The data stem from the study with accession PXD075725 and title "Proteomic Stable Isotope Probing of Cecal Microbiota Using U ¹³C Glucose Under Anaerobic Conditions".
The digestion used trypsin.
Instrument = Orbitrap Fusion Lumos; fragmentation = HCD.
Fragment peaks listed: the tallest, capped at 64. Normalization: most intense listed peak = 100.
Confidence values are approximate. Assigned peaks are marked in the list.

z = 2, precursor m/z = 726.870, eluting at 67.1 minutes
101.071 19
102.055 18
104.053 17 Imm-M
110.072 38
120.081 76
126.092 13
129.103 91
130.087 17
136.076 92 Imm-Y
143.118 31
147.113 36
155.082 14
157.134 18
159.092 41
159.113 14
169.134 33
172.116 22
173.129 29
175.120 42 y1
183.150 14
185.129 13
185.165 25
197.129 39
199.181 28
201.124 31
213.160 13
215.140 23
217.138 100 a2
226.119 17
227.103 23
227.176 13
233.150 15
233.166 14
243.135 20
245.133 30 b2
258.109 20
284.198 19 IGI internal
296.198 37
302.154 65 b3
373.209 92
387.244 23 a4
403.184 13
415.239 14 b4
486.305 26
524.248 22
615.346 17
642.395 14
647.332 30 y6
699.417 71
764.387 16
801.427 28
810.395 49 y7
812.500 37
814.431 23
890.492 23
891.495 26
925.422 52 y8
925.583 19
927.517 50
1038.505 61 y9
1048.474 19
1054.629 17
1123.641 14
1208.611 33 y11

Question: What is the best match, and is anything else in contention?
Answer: MIGIIDYGMGNLR
Est. probability: 99%
Other candidates: -

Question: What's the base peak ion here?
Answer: You are looking at a2 at m/z 217.138, which corresponds to the first 2 residues (MI), charge 1+, minus CO.